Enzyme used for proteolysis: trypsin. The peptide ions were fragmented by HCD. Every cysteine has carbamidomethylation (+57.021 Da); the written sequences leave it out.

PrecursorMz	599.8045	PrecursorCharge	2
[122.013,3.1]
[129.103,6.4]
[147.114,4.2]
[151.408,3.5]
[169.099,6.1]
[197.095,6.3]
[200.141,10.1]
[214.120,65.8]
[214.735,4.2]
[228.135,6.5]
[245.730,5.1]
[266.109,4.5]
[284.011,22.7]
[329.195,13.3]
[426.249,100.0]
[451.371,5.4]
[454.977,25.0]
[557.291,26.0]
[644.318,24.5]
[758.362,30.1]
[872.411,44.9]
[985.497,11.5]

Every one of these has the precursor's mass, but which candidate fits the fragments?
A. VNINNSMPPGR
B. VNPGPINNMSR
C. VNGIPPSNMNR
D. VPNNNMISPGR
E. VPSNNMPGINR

A

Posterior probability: 99%
Assignments:
m/z 329.195: y3
m/z 426.249: y4
m/z 557.291: y5
m/z 644.318: y6
m/z 758.362: y7
m/z 872.411: y8
m/z 985.497: y9
m/z 214.120: b2
m/z 197.095: b2-NH3
m/z 200.141: internal-NI-CO
m/z 228.135: internal-NI